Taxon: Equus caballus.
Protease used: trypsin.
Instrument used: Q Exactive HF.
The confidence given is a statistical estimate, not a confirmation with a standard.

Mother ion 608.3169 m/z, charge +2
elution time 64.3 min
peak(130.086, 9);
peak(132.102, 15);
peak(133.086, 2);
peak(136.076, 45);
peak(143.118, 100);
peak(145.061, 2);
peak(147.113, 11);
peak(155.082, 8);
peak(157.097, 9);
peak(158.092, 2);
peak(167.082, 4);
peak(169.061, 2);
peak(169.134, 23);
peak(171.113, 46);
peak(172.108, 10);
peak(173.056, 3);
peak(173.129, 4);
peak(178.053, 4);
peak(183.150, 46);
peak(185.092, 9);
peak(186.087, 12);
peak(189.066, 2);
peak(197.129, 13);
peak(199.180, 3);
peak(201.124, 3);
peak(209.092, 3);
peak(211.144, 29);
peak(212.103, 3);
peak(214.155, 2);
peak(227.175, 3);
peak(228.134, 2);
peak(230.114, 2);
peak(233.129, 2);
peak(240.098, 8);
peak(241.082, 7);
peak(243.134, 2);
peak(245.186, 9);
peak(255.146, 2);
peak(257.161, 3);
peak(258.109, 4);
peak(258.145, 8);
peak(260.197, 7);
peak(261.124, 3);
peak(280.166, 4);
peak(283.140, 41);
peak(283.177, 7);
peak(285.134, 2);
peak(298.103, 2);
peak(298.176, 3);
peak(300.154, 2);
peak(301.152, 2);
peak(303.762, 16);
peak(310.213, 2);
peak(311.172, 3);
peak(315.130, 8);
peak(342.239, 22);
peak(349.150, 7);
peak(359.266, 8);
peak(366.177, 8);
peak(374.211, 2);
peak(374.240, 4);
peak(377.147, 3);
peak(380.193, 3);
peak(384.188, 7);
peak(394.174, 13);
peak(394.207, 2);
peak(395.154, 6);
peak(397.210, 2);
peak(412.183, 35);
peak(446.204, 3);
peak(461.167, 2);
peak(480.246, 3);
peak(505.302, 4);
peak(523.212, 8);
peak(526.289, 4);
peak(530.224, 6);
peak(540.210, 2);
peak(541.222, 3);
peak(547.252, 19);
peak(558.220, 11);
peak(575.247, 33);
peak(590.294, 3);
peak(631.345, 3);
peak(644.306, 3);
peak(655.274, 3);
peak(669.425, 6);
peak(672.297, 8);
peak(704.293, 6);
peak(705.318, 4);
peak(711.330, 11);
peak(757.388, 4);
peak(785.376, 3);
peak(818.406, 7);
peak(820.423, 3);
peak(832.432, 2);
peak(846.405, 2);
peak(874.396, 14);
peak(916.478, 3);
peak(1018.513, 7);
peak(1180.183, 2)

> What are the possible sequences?
GLEPGQEYPIL - 99%

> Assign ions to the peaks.
132.102 → y1
245.186 → y2
342.239 → y3
505.302 → y4
916.478 → y8
171.113 → b2
300.154 → b3
397.210 → b4
711.330 → b7
874.396 → b8
227.175 → y2-H2O
143.118 → a2
846.405 → a8
283.140 → internal PGQ
315.130 → internal GQE
374.211 → internal YPI
412.183 → internal EPGQ
575.247 → internal PGQEY
672.297 → internal PGQEYP
136.076 → imm. Y

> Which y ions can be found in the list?
y1, y2, y3, y4 and y8.

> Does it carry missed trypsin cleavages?
Zero missed sites.

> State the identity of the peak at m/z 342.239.
m/z 342.239 is labelled y3, which refers to the last 3 residues (PIL), charge 1+.

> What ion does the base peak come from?
m/z 143.118 corresponds to a2, i.e. the first 2 residues (GL), charge 1+, minus CO.